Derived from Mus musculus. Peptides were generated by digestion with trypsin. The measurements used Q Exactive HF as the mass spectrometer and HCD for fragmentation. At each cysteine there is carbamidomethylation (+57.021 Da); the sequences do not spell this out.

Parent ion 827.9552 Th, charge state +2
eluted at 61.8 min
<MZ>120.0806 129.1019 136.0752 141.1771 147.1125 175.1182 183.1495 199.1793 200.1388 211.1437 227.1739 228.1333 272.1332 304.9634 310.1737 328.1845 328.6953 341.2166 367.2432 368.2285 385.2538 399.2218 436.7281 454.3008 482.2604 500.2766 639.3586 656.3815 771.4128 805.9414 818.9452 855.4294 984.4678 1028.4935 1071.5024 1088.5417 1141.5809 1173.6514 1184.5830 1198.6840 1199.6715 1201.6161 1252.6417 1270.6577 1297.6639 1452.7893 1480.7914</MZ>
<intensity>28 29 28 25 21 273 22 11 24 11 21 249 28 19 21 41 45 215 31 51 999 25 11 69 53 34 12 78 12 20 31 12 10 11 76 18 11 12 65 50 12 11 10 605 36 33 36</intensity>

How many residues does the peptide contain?
Its length is 14 residues.

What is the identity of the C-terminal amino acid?
R, arginine.

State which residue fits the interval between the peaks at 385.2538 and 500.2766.
Subtraction gives 115.0228, which matches the residue mass of aspartate (D) (115.0269).

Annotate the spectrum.
175.1182 y1 +R, 385.2538 y3 +PL, 500.2766 y4 +D, 656.3815 y5 +R, 771.4128 y6 +D, 436.7281 y7²⁺ +T, 1201.6161 y10 +LSE, 228.1333 b2 +IN, 341.2166 b3 +I, 454.3008 b4 +I, 1270.6577 b11, 1480.7914 b13 +PL, 367.2432 y3-H2O, 368.2285 y3-NH3, 639.3586 y5-NH3, 855.4294 y7-NH3, 984.4678 y8-NH3, 1071.5024 y9-NH3, 1184.5830 y10-NH3, 1297.6639 y11-NH3, 1252.6417 b11-H2O, 200.1388 a2, 818.9452 precursor-H2O²⁺, 183.1495 internal-PL-CO, 199.1793 internal-II-CO, 211.1437 internal-PL, 227.1739 internal-II, 272.1332 internal-DR

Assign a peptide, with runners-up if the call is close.
INIILSETDRDPLR (prob. 0.99)

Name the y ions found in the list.
y1, y3, y4, y5, y6, y7 and y10.

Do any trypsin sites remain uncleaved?
The peptide has 1, after R10.

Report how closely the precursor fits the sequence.
Calculated m/z: 827.9598; error: -5.5 ppm.

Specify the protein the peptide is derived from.
NIF3-like protein 1 (Nif3l1, Q9EQ80), residues 361 to 374.